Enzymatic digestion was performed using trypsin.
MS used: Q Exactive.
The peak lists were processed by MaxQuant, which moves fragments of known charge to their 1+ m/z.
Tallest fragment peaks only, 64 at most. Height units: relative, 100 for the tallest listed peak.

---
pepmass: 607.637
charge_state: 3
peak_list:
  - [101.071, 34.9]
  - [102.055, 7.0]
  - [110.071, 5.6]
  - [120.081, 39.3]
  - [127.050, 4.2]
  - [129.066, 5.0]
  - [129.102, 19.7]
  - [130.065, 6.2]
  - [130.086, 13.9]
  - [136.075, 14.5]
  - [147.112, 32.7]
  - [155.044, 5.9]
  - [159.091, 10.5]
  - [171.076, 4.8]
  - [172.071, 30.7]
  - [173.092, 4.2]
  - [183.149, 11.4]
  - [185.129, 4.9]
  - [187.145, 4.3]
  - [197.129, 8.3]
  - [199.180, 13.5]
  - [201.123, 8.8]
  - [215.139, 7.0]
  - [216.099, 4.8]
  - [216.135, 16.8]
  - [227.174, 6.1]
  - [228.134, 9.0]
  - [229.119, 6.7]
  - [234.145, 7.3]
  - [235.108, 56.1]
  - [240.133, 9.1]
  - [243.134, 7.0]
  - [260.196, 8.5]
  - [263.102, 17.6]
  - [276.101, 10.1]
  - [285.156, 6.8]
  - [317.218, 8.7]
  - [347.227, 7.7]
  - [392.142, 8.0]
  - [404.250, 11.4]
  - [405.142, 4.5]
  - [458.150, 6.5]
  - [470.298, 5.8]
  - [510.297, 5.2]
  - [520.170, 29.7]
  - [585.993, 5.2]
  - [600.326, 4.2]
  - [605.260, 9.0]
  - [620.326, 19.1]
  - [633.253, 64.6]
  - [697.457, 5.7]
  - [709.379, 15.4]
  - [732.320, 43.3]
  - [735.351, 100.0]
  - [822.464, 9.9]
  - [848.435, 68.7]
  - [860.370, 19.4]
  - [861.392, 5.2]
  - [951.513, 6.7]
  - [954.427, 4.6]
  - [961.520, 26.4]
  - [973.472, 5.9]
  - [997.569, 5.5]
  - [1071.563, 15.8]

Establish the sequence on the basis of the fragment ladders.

Taking the precursor at m/z 607.637 with its charge of 3+, we get a neutral mass of 1819.889 Da.

The y series is read from the C-terminus and starts from water plus a proton (19.018):
y1 147.112: +128.094 = K
y2 260.196: +113.084 = L/I
y3 317.218: +57.022 = G
y4 404.250: +87.032 = S
y6 620.326: +216.076 = a gap that could be D + T, or E + S
y7 735.351: +115.025 = D
y8 848.435: +113.084 = L/I
y9 961.520: +113.085 = L/I
Remaining mass between the last y ion and MH+: 859.38 = a stretch of undetermined residues

Beginning at a proton (1.007), read the b ions from the N-terminus:
b2 276.101: +275.094 = a gap that could be M(+15.99) + Q
b3 405.142: +129.041 = E
b4 520.170: +115.028 = D
b5 633.253: +113.083 = L/I
b6 732.320: +99.067 = V
b8 973.472: +241.152 = a gap that could be L/I + Q

From b 732.320, y 961.520 and the neutral mass: 128.06 = Q

Sequence with mass gaps: [275.094]EDLVQLLD[216.076]SGLK. Read L as L or I.

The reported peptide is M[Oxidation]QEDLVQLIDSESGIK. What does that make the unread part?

275.094: M[Oxidation]Q, 275.094 by calculation
216.076: SE, 216.075 by calculation
The whole peptide comes to 1819.887 Da, against 1819.889 measured.

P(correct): 0.99
Annotation: 101.071 [Imm-Q]; 102.055 [Imm-E]; 129.102 [y1-H2O+]; 130.086 [y1-NH3+]; 147.112 [y1+]; 199.180 [int. LI-CO]; 201.123 [int. DL-CO]; 227.174 [int. LI]; 228.134 [int. VQ]; 229.119 [int. DL]; 260.196 [y2+]; 276.101 [b2+]; 317.218 [y3+]; 404.250 [y4+]; 405.142 [b3+]; 520.170 [b4+]; 605.260 [a5+]; 620.326 [y6+]; 633.253 [b5+]; 732.320 [b6+]; 735.351 [y7+]; 848.435 [y8+]; 961.520 [y9+]; 973.472 [b8+]; 1071.563 [y10-H2O+]